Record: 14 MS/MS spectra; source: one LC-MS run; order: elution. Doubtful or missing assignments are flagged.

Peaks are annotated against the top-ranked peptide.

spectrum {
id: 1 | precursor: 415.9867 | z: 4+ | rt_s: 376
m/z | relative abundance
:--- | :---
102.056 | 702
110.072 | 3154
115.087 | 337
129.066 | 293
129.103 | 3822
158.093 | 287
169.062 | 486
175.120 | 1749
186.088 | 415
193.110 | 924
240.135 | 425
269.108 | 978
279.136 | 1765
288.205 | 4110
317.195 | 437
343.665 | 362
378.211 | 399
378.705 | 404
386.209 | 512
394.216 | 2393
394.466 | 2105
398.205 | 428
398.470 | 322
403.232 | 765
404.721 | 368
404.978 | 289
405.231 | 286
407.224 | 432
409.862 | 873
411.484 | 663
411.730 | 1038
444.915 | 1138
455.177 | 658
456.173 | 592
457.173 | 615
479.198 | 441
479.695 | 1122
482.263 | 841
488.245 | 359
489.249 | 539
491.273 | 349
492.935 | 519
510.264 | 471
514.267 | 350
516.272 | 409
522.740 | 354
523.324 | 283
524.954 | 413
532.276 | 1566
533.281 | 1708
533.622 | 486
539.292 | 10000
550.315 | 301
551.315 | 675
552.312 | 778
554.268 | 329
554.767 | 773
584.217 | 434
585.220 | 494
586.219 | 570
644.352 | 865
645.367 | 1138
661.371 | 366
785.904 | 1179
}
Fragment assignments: none made
Sequences that fit: no reliable match

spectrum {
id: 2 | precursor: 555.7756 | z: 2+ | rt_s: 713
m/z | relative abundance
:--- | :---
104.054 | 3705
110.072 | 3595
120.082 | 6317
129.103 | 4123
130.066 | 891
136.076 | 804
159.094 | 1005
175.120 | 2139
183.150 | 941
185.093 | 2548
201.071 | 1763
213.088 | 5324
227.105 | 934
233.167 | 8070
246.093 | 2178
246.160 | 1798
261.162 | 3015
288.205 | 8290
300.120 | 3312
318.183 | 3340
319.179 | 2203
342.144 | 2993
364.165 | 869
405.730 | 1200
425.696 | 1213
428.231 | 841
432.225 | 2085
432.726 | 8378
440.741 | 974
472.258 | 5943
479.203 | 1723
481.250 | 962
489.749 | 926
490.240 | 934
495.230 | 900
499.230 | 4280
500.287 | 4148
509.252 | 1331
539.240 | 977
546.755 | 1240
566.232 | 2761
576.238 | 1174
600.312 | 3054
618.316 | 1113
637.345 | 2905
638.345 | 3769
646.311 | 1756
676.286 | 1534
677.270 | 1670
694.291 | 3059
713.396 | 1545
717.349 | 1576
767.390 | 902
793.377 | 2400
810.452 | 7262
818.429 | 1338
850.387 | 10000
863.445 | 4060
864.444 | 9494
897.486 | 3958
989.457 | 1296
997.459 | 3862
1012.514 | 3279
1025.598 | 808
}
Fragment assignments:
immonium M: 104.054
immonium F: 120.082
y1: 175.120
a2: 233.167
y2: 246.160
b2: 261.162
y7 2+: 425.696
y4: 432.225
y8 2+: 499.230
y6-H2O: 717.349
y7: 850.387
y8: 997.459
Sequences that fit:
1. LFDRM(ox)DAAR (0.40)
Probable second peptide in the scan: PDSPIQPEAR, charge 2, m/z 555.29; its peaks: b2 213.088, b3 300.120, y4 472.258, y5 600.312, y6 713.396, y7 810.452, y8 897.486, y9 1012.514

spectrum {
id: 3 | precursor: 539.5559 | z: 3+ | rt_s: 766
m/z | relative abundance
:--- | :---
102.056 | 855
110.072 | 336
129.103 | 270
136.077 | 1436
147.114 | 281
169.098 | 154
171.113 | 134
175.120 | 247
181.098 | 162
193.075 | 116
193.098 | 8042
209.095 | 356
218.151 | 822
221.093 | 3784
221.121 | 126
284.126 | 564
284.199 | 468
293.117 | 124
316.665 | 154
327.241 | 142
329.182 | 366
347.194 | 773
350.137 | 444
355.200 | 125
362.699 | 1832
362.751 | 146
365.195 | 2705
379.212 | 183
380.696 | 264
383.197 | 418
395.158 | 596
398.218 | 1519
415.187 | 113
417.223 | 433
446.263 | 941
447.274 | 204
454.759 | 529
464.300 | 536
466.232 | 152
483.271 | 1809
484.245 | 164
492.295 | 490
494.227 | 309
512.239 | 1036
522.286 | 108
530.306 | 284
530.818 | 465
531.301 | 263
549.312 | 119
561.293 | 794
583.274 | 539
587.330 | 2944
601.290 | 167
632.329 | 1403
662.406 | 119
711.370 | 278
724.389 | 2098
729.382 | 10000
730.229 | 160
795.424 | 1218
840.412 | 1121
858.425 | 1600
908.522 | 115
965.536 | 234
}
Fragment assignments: none made
Sequences that fit: no peptide assigned
Part of the spectrum fits: IGIAHGLGNAR, charge 2, m/z 539.81; its peaks: b2 171.113, y1 175.120, b3 284.199, y4 417.223, b5 492.295, y5 530.306, b6 549.312, y6 587.330, y7 724.389, y8 795.424

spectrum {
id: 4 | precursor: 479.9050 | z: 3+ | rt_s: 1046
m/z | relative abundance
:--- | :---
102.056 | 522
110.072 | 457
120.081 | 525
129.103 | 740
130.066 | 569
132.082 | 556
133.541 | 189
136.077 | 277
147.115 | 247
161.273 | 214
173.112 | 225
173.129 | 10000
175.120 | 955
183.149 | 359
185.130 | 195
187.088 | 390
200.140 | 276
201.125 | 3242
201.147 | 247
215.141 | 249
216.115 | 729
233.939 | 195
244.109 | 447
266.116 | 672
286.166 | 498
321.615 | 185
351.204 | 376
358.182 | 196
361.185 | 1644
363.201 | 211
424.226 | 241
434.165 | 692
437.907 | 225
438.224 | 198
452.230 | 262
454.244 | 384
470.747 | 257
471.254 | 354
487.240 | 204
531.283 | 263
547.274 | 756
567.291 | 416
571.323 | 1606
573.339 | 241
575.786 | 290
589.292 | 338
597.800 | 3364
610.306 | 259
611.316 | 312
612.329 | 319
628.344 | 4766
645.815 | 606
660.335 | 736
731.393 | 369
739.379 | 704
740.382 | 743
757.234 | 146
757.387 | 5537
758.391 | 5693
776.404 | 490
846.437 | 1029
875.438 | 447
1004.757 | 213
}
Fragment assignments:
immonium E: 102.056
immonium Y: 136.077
y1: 175.120
a2: 216.115
b2: 244.109
y3: 452.230
y7 2+: 454.244
y9 2+: 547.274
y10-NH3 2+: 589.292
y10 2+: 597.800
Sequences that fit:
1. GWTADRVAEYNR (0.55)
Probable second peptide in the scan: SLEGPLGER, charge 2, m/z 479.26; its peaks: b2 201.125, y3 361.185, y5 571.323, y6 628.344, y7 757.387

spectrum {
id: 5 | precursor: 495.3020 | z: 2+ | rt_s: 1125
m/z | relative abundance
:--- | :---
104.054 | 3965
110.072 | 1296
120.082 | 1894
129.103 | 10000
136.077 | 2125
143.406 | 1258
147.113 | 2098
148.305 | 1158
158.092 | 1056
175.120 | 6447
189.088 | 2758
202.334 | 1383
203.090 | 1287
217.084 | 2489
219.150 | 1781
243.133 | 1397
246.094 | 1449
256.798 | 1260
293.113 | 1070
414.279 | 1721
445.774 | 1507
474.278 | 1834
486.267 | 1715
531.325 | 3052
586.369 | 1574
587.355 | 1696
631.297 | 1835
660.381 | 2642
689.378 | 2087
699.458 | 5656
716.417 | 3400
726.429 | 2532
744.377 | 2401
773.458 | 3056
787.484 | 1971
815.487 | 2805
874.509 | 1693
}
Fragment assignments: none made
Sequences that fit: none found

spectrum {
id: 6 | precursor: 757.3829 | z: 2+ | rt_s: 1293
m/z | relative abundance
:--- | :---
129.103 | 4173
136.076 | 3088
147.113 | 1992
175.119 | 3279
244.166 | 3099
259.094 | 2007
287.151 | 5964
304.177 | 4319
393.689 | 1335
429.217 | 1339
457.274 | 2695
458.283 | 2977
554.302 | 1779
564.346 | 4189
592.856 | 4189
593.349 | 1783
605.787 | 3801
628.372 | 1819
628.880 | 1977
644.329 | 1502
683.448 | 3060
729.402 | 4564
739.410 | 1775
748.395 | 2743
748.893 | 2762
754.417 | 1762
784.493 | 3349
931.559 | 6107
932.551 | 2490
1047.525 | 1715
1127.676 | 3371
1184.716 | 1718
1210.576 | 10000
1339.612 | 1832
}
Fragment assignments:
immonium Y: 136.076
y1: 175.119
b2-NH3: 287.151
b2: 304.177
b10 2+: 605.787
b9: 1047.525
b10: 1210.576
b11: 1339.612
Sequences that fit:
1. FRPPESVAYYER (0.65)

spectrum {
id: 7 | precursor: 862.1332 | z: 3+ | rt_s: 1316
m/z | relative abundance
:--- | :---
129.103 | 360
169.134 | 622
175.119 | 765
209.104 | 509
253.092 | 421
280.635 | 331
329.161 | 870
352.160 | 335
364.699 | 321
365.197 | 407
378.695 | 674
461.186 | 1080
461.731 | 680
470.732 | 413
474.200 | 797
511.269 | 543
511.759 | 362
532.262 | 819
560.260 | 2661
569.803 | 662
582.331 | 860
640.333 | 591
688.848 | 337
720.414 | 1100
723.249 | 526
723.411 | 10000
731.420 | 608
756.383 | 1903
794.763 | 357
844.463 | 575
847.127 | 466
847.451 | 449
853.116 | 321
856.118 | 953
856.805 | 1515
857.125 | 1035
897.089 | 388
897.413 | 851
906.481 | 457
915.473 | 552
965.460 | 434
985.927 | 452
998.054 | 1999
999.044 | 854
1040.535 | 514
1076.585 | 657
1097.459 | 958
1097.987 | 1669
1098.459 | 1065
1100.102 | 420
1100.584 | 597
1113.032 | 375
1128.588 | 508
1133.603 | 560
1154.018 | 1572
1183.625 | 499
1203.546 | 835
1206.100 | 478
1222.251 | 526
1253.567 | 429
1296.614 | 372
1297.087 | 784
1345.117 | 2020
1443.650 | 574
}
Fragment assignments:
y1: 175.119
b5: 474.200
y6: 582.331
b12 2+: 640.333
y15 2+: 731.420
y17 2+: 844.463
precursor-H2O 3+: 856.118
y20-NH3 2+: 998.054
b22 2+: 1100.102
b23 2+: 1128.588
y23-NH3 2+: 1133.603
Sequences that fit:
1. AMVDGVPARPERGPGNVVTVPVGPGR (0.80)

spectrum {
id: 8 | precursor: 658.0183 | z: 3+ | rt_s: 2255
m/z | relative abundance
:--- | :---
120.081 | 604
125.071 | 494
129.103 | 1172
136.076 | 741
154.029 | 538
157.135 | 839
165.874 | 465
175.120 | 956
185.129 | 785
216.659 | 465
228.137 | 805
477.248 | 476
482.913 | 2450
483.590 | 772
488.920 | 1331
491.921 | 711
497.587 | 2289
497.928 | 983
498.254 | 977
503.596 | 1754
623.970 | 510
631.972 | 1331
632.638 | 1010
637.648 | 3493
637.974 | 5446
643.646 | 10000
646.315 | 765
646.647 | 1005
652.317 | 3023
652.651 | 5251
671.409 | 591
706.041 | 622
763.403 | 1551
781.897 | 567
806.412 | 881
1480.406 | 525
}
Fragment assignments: none made
Sequences that fit: unknown

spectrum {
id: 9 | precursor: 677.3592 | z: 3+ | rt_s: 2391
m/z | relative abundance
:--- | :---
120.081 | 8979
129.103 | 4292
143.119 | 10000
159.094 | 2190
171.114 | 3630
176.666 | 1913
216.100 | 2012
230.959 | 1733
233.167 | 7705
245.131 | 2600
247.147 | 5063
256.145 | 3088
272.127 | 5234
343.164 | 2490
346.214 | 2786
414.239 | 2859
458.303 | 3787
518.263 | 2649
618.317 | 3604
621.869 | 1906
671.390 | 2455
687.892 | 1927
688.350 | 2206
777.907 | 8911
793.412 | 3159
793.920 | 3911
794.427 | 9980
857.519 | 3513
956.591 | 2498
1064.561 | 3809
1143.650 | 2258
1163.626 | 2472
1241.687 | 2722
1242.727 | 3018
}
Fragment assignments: none made
Sequences that fit: unknown

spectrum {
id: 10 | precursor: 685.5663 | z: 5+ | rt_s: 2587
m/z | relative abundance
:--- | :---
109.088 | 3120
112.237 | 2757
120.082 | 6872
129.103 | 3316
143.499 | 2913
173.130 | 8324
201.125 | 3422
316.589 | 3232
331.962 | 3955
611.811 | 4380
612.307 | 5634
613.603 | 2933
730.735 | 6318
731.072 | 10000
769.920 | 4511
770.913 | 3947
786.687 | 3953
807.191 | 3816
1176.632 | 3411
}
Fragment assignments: none made
Sequences that fit: none found

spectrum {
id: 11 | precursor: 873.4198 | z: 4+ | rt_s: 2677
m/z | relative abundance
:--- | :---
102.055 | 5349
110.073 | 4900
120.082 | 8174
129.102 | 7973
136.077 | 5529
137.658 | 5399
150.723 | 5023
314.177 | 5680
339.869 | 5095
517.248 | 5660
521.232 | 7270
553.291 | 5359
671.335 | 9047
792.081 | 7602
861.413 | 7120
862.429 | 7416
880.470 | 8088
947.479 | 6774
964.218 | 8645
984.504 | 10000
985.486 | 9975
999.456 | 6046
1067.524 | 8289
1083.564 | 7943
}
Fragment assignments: none made
Sequences that fit: no reliable match

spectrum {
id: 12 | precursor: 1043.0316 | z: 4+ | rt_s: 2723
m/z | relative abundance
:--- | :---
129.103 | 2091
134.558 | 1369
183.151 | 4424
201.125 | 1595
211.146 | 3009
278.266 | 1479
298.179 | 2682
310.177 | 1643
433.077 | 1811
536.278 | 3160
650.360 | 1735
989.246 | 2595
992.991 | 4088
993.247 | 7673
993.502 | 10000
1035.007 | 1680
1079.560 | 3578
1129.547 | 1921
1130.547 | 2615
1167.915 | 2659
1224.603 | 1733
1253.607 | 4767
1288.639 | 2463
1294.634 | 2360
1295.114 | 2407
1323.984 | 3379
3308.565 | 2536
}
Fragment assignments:
y1-H2O: 129.103
b2: 201.125
b3: 298.179
y2: 310.177
y4: 536.278
y9: 1079.560
y30 3+: 1129.547
y31 3+: 1167.915
y33 3+: 1224.603
y34 3+: 1253.607
Sequences that fit:
1. LSPLSGLDVSEAALTKGEPLEYTFSFEHAPAFDLPEYK (0.60)

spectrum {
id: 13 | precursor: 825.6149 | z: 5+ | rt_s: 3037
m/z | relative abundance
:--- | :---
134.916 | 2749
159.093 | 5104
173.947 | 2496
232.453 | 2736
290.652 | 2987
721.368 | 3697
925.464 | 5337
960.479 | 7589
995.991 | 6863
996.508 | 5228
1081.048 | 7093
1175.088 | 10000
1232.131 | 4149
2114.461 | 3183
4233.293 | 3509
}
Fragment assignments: none made
Sequences that fit: unidentified

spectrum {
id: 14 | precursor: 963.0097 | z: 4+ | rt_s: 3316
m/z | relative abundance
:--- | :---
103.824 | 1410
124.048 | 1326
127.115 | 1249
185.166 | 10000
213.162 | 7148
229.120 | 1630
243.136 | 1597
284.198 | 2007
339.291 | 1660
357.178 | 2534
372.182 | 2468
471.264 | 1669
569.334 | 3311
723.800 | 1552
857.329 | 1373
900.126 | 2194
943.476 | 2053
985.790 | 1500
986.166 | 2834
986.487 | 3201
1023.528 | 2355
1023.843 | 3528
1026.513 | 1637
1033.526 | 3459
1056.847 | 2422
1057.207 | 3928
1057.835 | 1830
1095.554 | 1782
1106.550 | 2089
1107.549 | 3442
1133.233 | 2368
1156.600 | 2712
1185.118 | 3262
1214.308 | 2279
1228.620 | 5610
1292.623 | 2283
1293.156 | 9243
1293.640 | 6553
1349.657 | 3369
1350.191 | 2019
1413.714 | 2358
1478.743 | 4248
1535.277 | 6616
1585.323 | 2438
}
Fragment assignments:
a2: 185.166
b2: 213.162
b3: 284.198
internal NIE: 357.178
b6: 569.334
y25 3+: 1023.528
y8: 1026.513
y17 2+: 1106.550
y21 2+: 1292.623
y23 2+: 1413.714
Sequences that fit:
1. IVAGLDLVLEEIESGVFPWRLELEDVHMNIEQR (0.90)

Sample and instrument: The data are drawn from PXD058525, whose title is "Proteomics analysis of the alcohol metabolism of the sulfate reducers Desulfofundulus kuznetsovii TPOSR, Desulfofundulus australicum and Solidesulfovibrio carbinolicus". The sample: material: cells; genotype: wild type; treatment: electron donor: ethanol; dose: 20 mM; medium: sulfate basal medium with cobalt and vitamin B12; time: mid-exponential phase. Digestion: trypsin. Which instrument and fragmentation? Orbitrap Exploris 480 and HCD.